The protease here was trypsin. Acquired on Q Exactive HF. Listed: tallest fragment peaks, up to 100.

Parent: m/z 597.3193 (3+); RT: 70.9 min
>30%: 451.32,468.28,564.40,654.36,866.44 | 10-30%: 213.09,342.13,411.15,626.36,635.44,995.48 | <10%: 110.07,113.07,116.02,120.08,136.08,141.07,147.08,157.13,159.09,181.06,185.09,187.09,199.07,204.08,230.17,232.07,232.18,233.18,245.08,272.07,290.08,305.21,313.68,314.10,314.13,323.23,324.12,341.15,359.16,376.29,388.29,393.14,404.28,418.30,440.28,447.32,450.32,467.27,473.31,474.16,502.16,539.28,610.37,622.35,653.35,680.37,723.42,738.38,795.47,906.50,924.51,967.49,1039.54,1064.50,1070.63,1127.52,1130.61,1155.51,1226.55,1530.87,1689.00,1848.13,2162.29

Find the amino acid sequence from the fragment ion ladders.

In neutral form, the 3+ precursor at m/z 597.3193 has a mass of 1788.936 Da.

With water plus a proton (19.018) as the starting point, the y ladder from the C-terminus reads:
y1 451.32: +432.30 = K(+304.21)
y2 564.40: +113.08 = L/I
y3 635.44: +71.04 = A
y4 795.47: +160.03 = C(+57.02)
y5 924.51: +129.04 = E
y6 1039.54: +115.03 = D
Interval from the last y ion to the full peptide (MH+): 750.40 = a gap, not read here

b series, read from the N-terminus, starting from a proton (1.007):
b1 468.28: +467.27 = Y with the terminal +304.21
b2 654.36: +186.08 = W
b4 866.44: +212.08 = possibly D + P
b5 995.48: +129.04 = E
b6 1155.51: +160.03 = C(+57.02)
b7 1226.55: +71.04 = A
Remaining mass between the last b ion and MH+ - H2O: 545.38 = possibly K(+304.21) + L/I

Between the cleavages of b 654.36 and y 1039.54, by the precursor mass: 97.05 = P

Record: peptide [+304.2071]-YWPDEC[+57.0215]ALK[+304.2071], matched; mass 1788.937 Da, calculated. The steps do not tell L from I, so the letters chosen there are not shown by the ladders.

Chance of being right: 0.99
Assignments: {"654.36": "b2", "451.32": "y1", "468.28": "b1", "564.40": "y2", "866.44": "b4", "635.44": "y3", "213.09": "int(PD)", "995.48": "b5", "626.36": "a2", "342.13": "int(PDE)", "440.28": "a1", "795.47": "y4", "305.21": "whole tag", "159.09": "immonium W", "204.08": "int(C[+57.0215]A-28)", "723.42": "a3", "967.49": "a5", "185.09": "int(PD-28)", "1155.51": "b6", "232.07": "int(C[+57.0215]A)", "1226.55": "b7", "502.16": "int(PDEC[+57.0215])", "906.50": "y5-18", "1039.54": "y6", "290.08": "int(EC[+57.0215])", "245.08": "int(DE)", "272.07": "int(EC[+57.0215]-18)", "136.08": "immonium Y", "924.51": "y5", "324.12": "int(PDE-18)", "1127.52": "a6"}